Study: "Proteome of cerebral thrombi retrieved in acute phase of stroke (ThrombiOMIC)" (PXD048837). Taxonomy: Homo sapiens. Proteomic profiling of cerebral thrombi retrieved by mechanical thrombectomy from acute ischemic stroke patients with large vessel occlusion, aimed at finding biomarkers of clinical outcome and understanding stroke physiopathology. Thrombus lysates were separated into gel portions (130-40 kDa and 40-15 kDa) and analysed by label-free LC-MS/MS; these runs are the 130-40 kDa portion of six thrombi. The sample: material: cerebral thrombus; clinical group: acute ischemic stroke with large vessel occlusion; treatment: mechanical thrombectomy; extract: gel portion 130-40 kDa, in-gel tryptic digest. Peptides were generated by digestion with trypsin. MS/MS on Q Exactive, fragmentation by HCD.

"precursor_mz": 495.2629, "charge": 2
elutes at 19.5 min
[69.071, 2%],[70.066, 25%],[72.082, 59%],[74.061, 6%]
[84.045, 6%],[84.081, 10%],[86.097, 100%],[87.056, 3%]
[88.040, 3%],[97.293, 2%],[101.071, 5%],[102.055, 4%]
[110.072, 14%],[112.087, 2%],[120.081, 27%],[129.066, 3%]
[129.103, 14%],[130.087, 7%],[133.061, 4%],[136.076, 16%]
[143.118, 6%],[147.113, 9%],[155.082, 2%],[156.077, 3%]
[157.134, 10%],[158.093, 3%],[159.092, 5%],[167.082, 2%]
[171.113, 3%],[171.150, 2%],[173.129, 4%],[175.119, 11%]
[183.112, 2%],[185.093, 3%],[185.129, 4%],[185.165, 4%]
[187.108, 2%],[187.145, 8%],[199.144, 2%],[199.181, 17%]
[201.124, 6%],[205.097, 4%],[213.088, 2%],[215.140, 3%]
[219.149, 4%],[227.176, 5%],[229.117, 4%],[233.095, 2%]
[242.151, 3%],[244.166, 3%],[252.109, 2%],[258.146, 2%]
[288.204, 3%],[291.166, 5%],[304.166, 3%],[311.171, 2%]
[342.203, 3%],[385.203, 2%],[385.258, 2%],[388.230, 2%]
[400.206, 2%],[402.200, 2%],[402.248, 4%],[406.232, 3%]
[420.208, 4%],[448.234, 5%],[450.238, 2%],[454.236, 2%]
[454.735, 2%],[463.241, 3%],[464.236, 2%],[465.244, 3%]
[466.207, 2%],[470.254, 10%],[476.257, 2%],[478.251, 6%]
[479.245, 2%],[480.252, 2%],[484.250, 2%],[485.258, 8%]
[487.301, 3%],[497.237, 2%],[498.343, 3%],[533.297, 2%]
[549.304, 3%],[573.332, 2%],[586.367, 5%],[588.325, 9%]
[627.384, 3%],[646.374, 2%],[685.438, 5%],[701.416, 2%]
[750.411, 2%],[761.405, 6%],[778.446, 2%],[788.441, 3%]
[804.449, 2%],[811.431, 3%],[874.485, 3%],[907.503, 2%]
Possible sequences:
1. VEDIIDTGK (favoured)
Measured neutral mass: 988.511 Da
Annotation:
| m/z | ion |
|---|---|
| 147.113 | y1+ |
| 420.208 | y4+ |
| 533.297 | y5+ |
| 646.374 | y6+ |
| 761.405 | y7+ |
| 229.117 | b2+ |
| 129.103 | y1-H2O+ |
| 130.087 | y1-NH3+ |
| 187.108 | y2-NH3+ |
| 402.200 | y4-H2O+ |
| 258.146 | y5-H2O++ |
| 201.124 | a2+ |
| 342.203 | internal DII |
| 72.082 | V immonium |
| 74.061 | T immonium |
| 84.045 | E-H2O immonium |
| 84.081 | K-NH3 immonium |
| 86.097 | L/I immonium |
| 88.040 | D immonium |
| 102.055 | E immonium |